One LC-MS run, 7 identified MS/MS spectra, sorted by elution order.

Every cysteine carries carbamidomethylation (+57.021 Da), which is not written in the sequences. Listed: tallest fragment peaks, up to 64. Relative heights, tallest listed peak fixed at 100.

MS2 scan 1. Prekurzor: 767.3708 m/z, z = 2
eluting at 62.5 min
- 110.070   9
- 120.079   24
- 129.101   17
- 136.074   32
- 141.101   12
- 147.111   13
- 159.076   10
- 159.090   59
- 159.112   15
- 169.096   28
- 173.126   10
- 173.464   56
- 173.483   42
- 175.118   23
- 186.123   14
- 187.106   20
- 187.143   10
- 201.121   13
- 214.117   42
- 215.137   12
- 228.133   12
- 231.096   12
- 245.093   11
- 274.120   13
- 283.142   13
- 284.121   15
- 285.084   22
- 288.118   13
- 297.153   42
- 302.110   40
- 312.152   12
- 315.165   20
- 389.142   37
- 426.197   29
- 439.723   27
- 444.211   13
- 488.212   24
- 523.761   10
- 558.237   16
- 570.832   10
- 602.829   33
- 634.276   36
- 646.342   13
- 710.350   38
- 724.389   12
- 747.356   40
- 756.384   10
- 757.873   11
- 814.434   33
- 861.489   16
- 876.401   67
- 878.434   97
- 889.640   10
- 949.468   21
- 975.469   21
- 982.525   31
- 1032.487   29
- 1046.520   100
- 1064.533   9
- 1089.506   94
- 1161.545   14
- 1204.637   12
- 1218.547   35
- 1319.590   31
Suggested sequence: VSWDPAPAPVM[+15.9949]GYK
Probability correct: 99%
Alternative assignments: none
Backbone bonds with an ion: 7 of 13; Observed mass: 1532.727 Da; Residues the ladder does not order: V1-S2, P7-A8, P9-Y13
Peaks accounted for:
- 110.070   9 (n/a)
- 120.079   24 (n/a)
- 129.101   17 (y1-H2O)
- 136.074   32 (Imm-Y)
- 141.101   12 (n/a)
- 147.111   13 (y1)
- 159.076   10 (n/a)
- 159.090   59 (Imm-W)
- 159.112   15 (a2)
- 169.096   28 (b2-H2O)
- 173.126   10 (n/a)
- 173.464   56 (n/a)
- 173.483   42 (n/a)
- 175.118   23 (n/a)
- 186.123   14 (n/a)
- 187.106   20 (b2)
- 187.143   10 (n/a)
- 201.121   13 (n/a)
- 214.117   42 (n/a)
- 215.137   12 (n/a)
- 228.133   12 (n/a)
- 231.096   12 (n/a)
- 245.093   11 (n/a)
- 274.120   13 (n/a)
- 283.142   13 (n/a)
- 284.121   15 (int. DPA)
- 285.084   22 (n/a)
- 288.118   13 (n/a)
- 297.153   42 (n/a)
- 302.110   40 (n/a)
- 312.152   12 (n/a)
- 315.165   20 (n/a)
- 389.142   37 (int. SWD)
- 426.197   29 (n/a)
- 439.723   27 (y8^2+)
- 444.211   13 (n/a)
- 488.212   24 (b4)
- 523.761   10 (y10^2+)
- 558.237   16 (n/a)
- 570.832   10 (n/a)
- 602.829   33 (n/a)
- 634.276   36 (n/a)
- 646.342   13 (n/a)
- 710.350   38 (y6)
- 724.389   12 (n/a)
- 747.356   40 (n/a)
- 756.384   10 (n/a)
- 757.873   11 (n/a)
- 814.434   33 (y8-CH4SO)
- 861.489   16 (n/a)
- 876.401   67 (n/a)
- 878.434   97 (y8)
- 889.640   10 (n/a)
- 949.468   21 (y9)
- 975.469   21 (n/a)
- 982.525   31 (y10-CH4SO)
- 1032.487   29 (n/a)
- 1046.520   100 (y10)
- 1064.533   9 (n/a)
- 1089.506   94 (n/a)
- 1161.545   14 (y11)
- 1204.637   12 (n/a)
- 1218.547   35 (n/a)
- 1319.590   31 (n/a)

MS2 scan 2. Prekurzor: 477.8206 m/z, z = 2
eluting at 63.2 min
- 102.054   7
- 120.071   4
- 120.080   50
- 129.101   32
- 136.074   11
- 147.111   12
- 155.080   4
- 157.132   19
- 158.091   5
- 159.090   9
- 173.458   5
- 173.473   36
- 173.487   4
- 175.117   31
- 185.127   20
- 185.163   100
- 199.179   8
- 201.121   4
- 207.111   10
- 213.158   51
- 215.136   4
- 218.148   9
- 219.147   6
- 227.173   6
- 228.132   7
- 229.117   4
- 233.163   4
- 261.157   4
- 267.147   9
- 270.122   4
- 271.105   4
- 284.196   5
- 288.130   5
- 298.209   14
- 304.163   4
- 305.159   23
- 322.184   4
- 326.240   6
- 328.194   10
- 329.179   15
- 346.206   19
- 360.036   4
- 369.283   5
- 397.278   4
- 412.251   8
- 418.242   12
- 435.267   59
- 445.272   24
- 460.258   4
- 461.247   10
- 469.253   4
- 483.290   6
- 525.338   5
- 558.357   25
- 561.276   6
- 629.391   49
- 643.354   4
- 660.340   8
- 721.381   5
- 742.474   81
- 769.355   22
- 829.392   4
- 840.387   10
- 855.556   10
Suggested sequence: VLLALVQAK
Probability correct: 99%
Alternative assignments: none
Backbone bonds with an ion: 8 of 8; Taxon: Labeo rohita; Observed mass: 953.627 Da; Residues the ladder does not order: none
Peaks accounted for:
- 102.054   7 (n/a)
- 120.071   4 (n/a)
- 120.080   50 (n/a)
- 129.101   32 (y1-H2O)
- 136.074   11 (n/a)
- 147.111   12 (y1)
- 155.080   4 (n/a)
- 157.132   19 (int. LA-CO)
- 158.091   5 (n/a)
- 159.090   9 (n/a)
- 173.458   5 (n/a)
- 173.473   36 (n/a)
- 173.487   4 (n/a)
- 175.117   31 (n/a)
- 185.127   20 (int. LA)
- 185.163   100 (a2)
- 199.179   8 (int. LL-CO)
- 201.121   4 (y2-NH3)
- 207.111   10 (n/a)
- 213.158   51 (b2)
- 215.136   4 (n/a)
- 218.148   9 (y2)
- 219.147   6 (n/a)
- 227.173   6 (int. LL)
- 228.132   7 (int. VQ)
- 229.117   4 (n/a)
- 233.163   4 (n/a)
- 261.157   4 (n/a)
- 267.147   9 (n/a)
- 270.122   4 (n/a)
- 271.105   4 (n/a)
- 284.196   5 (int. ALV)
- 288.130   5 (n/a)
- 298.209   14 (int. LLA)
- 304.163   4 (n/a)
- 305.159   23 (n/a)
- 322.184   4 (n/a)
- 326.240   6 (b3)
- 328.194   10 (y3-H2O)
- 329.179   15 (y3-NH3)
- 346.206   19 (y3)
- 360.036   4 (n/a)
- 369.283   5 (a4)
- 397.278   4 (b4)
- 412.251   8 (int. ALVQ)
- 418.242   12 (n/a)
- 435.267   59 (n/a)
- 445.272   24 (y4)
- 460.258   4 (n/a)
- 461.247   10 (n/a)
- 469.253   4 (n/a)
- 483.290   6 (n/a)
- 525.338   5 (n/a)
- 558.357   25 (y5)
- 561.276   6 (n/a)
- 629.391   49 (y6)
- 643.354   4 (n/a)
- 660.340   8 (n/a)
- 721.381   5 (n/a)
- 742.474   81 (y7)
- 769.355   22 (n/a)
- 829.392   4 (n/a)
- 840.387   10 (n/a)
- 855.556   10 (y8)

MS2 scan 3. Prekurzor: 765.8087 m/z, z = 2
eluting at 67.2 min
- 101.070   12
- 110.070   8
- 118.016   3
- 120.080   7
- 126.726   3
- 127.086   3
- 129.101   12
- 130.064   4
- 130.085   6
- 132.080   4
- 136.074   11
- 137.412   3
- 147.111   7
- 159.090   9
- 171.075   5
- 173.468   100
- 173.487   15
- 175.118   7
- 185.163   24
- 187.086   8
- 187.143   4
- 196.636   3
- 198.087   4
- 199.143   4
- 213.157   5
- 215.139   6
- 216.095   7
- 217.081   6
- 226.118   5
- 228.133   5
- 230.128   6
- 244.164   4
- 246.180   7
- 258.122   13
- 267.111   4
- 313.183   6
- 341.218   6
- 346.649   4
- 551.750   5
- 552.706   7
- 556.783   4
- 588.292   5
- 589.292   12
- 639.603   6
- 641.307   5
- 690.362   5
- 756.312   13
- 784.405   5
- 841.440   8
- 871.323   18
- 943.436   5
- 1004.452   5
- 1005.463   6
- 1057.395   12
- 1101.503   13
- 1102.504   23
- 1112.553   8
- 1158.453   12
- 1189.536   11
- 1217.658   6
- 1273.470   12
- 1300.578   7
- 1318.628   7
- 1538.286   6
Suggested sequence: AWDTWDSYCNGR
Probability correct: 99%
Alternative assignments: none
Backbone bonds with an ion: 6 of 11; Taxon: Labeo rohita; Observed mass: 1529.603 Da; Residues the ladder does not order: A1-W2, S7-G11
Peaks accounted for:
- 101.070   12 (n/a)
- 110.070   8 (n/a)
- 118.016   3 (n/a)
- 120.080   7 (n/a)
- 126.726   3 (n/a)
- 127.086   3 (n/a)
- 129.101   12 (n/a)
- 130.064   4 (n/a)
- 130.085   6 (n/a)
- 132.080   4 (n/a)
- 136.074   11 (Imm-Y)
- 137.412   3 (n/a)
- 147.111   7 (n/a)
- 159.090   9 (Imm-W)
- 171.075   5 (n/a)
- 173.468   100 (n/a)
- 173.487   15 (n/a)
- 175.118   7 (y1)
- 185.163   24 (n/a)
- 187.086   8 (n/a)
- 187.143   4 (n/a)
- 196.636   3 (n/a)
- 198.087   4 (n/a)
- 199.143   4 (n/a)
- 213.157   5 (n/a)
- 215.139   6 (n/a)
- 216.095   7 (n/a)
- 217.081   6 (n/a)
- 226.118   5 (n/a)
- 228.133   5 (n/a)
- 230.128   6 (a2)
- 244.164   4 (n/a)
- 246.180   7 (n/a)
- 258.122   13 (b2)
- 267.111   4 (n/a)
- 313.183   6 (n/a)
- 341.218   6 (n/a)
- 346.649   4 (n/a)
- 551.750   5 (n/a)
- 552.706   7 (n/a)
- 556.783   4 (n/a)
- 588.292   5 (n/a)
- 589.292   12 (n/a)
- 639.603   6 (n/a)
- 641.307   5 (n/a)
- 690.362   5 (n/a)
- 756.312   13 (y6)
- 784.405   5 (n/a)
- 841.440   8 (n/a)
- 871.323   18 (y7)
- 943.436   5 (n/a)
- 1004.452   5 (n/a)
- 1005.463   6 (n/a)
- 1057.395   12 (y8)
- 1101.503   13 (n/a)
- 1102.504   23 (n/a)
- 1112.553   8 (n/a)
- 1158.453   12 (y9)
- 1189.536   11 (n/a)
- 1217.658   6 (n/a)
- 1273.470   12 (y10)
- 1300.578   7 (n/a)
- 1318.628   7 (n/a)
- 1538.286   6 (n/a)

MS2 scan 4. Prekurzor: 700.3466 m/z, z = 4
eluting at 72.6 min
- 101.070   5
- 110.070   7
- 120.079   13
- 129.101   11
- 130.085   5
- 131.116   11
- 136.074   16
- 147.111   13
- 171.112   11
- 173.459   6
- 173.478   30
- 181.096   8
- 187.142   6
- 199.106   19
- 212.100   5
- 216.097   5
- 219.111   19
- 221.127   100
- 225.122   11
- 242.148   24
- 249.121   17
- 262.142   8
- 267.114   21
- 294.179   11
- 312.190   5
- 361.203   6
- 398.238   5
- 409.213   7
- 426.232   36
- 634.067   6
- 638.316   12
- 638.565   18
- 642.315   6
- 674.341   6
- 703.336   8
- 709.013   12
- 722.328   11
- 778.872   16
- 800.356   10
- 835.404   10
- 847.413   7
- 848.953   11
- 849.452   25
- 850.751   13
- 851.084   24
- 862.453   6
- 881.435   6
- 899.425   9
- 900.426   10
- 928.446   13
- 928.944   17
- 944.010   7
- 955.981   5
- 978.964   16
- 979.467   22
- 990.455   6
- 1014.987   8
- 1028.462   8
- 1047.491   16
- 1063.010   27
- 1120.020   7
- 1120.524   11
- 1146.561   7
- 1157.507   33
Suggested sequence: TFPTINPATGEIICHVAEGDKADVDK
Probability correct: 99%
Alternative assignments: none
Backbone bonds with an ion: 15 of 25; Taxon: Labeo rohita; Observed mass: 2797.357 Da; Residues the ladder does not order: T1-F2, P3-I5, P7-A8, G10-E11, A17-E18, G19-D23
Peaks accounted for:
- 101.070   5 (n/a)
- 110.070   7 (Imm-H)
- 120.079   13 (Imm-F)
- 129.101   11 (y1-H2O)
- 130.085   5 (y1-NH3)
- 131.116   11 (n/a)
- 136.074   16 (n/a)
- 147.111   13 (y1)
- 171.112   11 (n/a)
- 173.459   6 (n/a)
- 173.478   30 (n/a)
- 181.096   8 (n/a)
- 187.142   6 (n/a)
- 199.106   19 (n/a)
- 212.100   5 (n/a)
- 216.097   5 (n/a)
- 219.111   19 (n/a)
- 221.127   100 (a2)
- 225.122   11 (n/a)
- 242.148   24 (n/a)
- 249.121   17 (b2)
- 262.142   8 (y2)
- 267.114   21 (n/a)
- 294.179   11 (int. PTI-H2O)
- 312.190   5 (int. PTI)
- 361.203   6 (y3)
- 398.238   5 (n/a)
- 409.213   7 (n/a)
- 426.232   36 (int. PTIN)
- 634.067   6 (n/a)
- 638.316   12 (y24^4+)
- 638.565   18 (y24^4+ isotope)
- 642.315   6 (y12^2+)
- 674.341   6 (b6)
- 703.336   8 (n/a)
- 709.013   12 (y20^3+)
- 722.328   11 (y13^2+)
- 778.872   16 (y14^2+)
- 800.356   10 (n/a)
- 835.404   10 (y15^2+)
- 847.413   7 (y8)
- 848.953   11 (n/a)
- 849.452   25 (n/a)
- 850.751   13 (y24^3+)
- 851.084   24 (y24^3+ isotope)
- 862.453   6 (n/a)
- 881.435   6 (n/a)
- 899.425   9 (n/a)
- 900.426   10 (n/a)
- 928.446   13 (y17^2+)
- 928.944   17 (y17^2+ isotope)
- 944.010   7 (n/a)
- 955.981   5 (n/a)
- 978.964   16 (y18^2+)
- 979.467   22 (y18^2+ isotope)
- 990.455   6 (n/a)
- 1014.987   8 (n/a)
- 1028.462   8 (n/a)
- 1047.491   16 (y10)
- 1063.010   27 (y20^2+)
- 1120.020   7 (y21^2+)
- 1120.524   11 (y21^2+ isotope)
- 1146.561   7 (y11)
- 1157.507   33 (n/a)

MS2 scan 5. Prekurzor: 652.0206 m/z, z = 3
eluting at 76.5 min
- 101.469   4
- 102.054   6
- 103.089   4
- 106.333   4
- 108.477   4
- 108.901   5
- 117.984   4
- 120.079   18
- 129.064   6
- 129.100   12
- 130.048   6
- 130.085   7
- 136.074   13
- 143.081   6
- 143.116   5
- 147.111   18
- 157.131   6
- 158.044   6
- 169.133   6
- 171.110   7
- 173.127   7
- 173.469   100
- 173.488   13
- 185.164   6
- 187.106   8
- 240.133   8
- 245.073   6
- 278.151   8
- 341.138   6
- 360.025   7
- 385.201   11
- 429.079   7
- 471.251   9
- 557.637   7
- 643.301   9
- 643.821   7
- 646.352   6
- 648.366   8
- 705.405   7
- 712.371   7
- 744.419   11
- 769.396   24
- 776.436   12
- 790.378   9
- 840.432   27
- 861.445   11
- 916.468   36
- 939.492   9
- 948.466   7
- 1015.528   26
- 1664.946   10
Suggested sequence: VPSIYAIGDVVAGPM[+15.9949]LAHK
Probability correct: 90%
Alternative assignments: none
Backbone bonds with an ion: 7 of 18; Observed mass: 1953.040 Da; Residues the ladder does not order: V1-I7, G8-D9, P14-H18
Peaks accounted for:
- 101.469   4 (n/a)
- 102.054   6 (n/a)
- 103.089   4 (n/a)
- 106.333   4 (n/a)
- 108.477   4 (n/a)
- 108.901   5 (n/a)
- 117.984   4 (n/a)
- 120.079   18 (n/a)
- 129.064   6 (n/a)
- 129.100   12 (y1-H2O)
- 130.048   6 (n/a)
- 130.085   7 (y1-NH3)
- 136.074   13 (Imm-Y)
- 143.081   6 (n/a)
- 143.116   5 (n/a)
- 147.111   18 (y1)
- 157.131   6 (n/a)
- 158.044   6 (n/a)
- 169.133   6 (a2)
- 171.110   7 (n/a)
- 173.127   7 (n/a)
- 173.469   100 (n/a)
- 173.488   13 (n/a)
- 185.164   6 (n/a)
- 187.106   8 (n/a)
- 240.133   8 (n/a)
- 245.073   6 (n/a)
- 278.151   8 (n/a)
- 341.138   6 (n/a)
- 360.025   7 (n/a)
- 385.201   11 (y7^2+)
- 429.079   7 (n/a)
- 471.251   9 (n/a)
- 557.637   7 (n/a)
- 643.301   9 (n/a)
- 643.821   7 (n/a)
- 646.352   6 (n/a)
- 648.366   8 (n/a)
- 705.405   7 (n/a)
- 712.371   7 (y6)
- 744.419   11 (b7)
- 769.396   24 (y7)
- 776.436   12 (y8-CH4SO)
- 790.378   9 (n/a)
- 840.432   27 (y8)
- 861.445   11 (n/a)
- 916.468   36 (b9)
- 939.492   9 (y9)
- 948.466   7 (n/a)
- 1015.528   26 (b10)
- 1664.946   10 (n/a)

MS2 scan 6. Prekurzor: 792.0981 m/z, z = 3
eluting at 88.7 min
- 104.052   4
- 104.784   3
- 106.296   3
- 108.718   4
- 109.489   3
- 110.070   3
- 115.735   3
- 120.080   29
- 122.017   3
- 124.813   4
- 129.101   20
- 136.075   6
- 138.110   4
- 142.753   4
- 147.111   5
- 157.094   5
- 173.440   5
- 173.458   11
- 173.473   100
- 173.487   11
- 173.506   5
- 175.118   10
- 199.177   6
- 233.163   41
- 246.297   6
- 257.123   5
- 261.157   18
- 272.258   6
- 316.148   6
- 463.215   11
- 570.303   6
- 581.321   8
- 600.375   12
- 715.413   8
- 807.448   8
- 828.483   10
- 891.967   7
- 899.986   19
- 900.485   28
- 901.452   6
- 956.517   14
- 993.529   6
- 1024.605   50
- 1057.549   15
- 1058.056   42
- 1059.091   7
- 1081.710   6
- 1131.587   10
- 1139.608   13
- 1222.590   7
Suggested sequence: LFSDIGQAEFNKPVLDAAAVLR
Probability correct: 90%
Alternative assignments: none
Backbone bonds with an ion: 9 of 21; Observed mass: 2373.272 Da; Residues the ladder does not order: L1-F2, S3-D4, G6-Q7, A8-K12, P13-V14, A17-L21
Peaks accounted for:
- 104.052   4 (n/a)
- 104.784   3 (n/a)
- 106.296   3 (n/a)
- 108.718   4 (n/a)
- 109.489   3 (n/a)
- 110.070   3 (n/a)
- 115.735   3 (n/a)
- 120.080   29 (Imm-F)
- 122.017   3 (n/a)
- 124.813   4 (n/a)
- 129.101   20 (n/a)
- 136.075   6 (n/a)
- 138.110   4 (n/a)
- 142.753   4 (n/a)
- 147.111   5 (n/a)
- 157.094   5 (n/a)
- 173.440   5 (n/a)
- 173.458   11 (n/a)
- 173.473   100 (n/a)
- 173.487   11 (n/a)
- 173.506   5 (n/a)
- 175.118   10 (y1)
- 199.177   6 (n/a)
- 233.163   41 (a2)
- 246.297   6 (n/a)
- 257.123   5 (int. GQA)
- 261.157   18 (b2)
- 272.258   6 (n/a)
- 316.148   6 (int. SDI)
- 463.215   11 (b4)
- 570.303   6 (n/a)
- 581.321   8 (n/a)
- 600.375   12 (y6)
- 715.413   8 (y7)
- 807.448   8 (y15^2+)
- 828.483   10 (y8)
- 891.967   7 (n/a)
- 899.986   19 (y17^2+)
- 900.485   28 (y17^2+ isotope)
- 901.452   6 (n/a)
- 956.517   14 (y18^2+)
- 993.529   6 (n/a)
- 1024.605   50 (y10)
- 1057.549   15 (y20^2+)
- 1058.056   42 (n/a)
- 1059.091   7 (n/a)
- 1081.710   6 (n/a)
- 1131.587   10 (n/a)
- 1139.608   13 (n/a)
- 1222.590   7 (n/a)

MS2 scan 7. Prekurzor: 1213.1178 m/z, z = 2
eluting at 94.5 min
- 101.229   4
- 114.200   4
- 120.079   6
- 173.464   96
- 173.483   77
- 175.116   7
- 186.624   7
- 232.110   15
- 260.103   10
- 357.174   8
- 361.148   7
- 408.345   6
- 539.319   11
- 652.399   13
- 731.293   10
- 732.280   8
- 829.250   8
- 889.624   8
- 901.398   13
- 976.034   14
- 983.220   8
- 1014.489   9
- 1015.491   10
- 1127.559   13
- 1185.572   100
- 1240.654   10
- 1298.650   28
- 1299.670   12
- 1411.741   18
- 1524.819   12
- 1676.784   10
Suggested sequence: CVTDPGTGLLLLPISEEAAQNAR
Probability correct: 90%
Alternative assignments: none
Backbone bonds with an ion: 8 of 22; Observed mass: 2424.221 Da; Residues the ladder does not order: C1-V2, D4-T7, G8-L9, P13-A22
Peaks accounted for:
- 101.229   4 (n/a)
- 114.200   4 (n/a)
- 120.079   6 (n/a)
- 173.464   96 (n/a)
- 173.483   77 (n/a)
- 175.116   7 (y1)
- 186.624   7 (n/a)
- 232.110   15 (a2)
- 260.103   10 (b2)
- 357.174   8 (n/a)
- 361.148   7 (b3)
- 408.345   6 (n/a)
- 539.319   11 (n/a)
- 652.399   13 (n/a)
- 731.293   10 (b7)
- 732.280   8 (n/a)
- 829.250   8 (n/a)
- 889.624   8 (n/a)
- 901.398   13 (b9)
- 976.034   14 (n/a)
- 983.220   8 (n/a)
- 1014.489   9 (b10)
- 1015.491   10 (b10 isotope)
- 1127.559   13 (b11)
- 1185.572   100 (y11)
- 1240.654   10 (b12)
- 1298.650   28 (y12)
- 1299.670   12 (n/a)
- 1411.741   18 (y13)
- 1524.819   12 (y14)
- 1676.784   10 (n/a)

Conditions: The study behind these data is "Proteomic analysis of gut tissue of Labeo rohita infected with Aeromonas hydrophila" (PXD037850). Material from Labeo rohita was analysed. Recorded for this sample: material: intestine tissue; treatment: vehicle (PBS injection); time: 48 hours post infection. The enzyme used for digestion was trypsin. The spectra come from Orbitrap Fusion, and fragmentation was by HCD.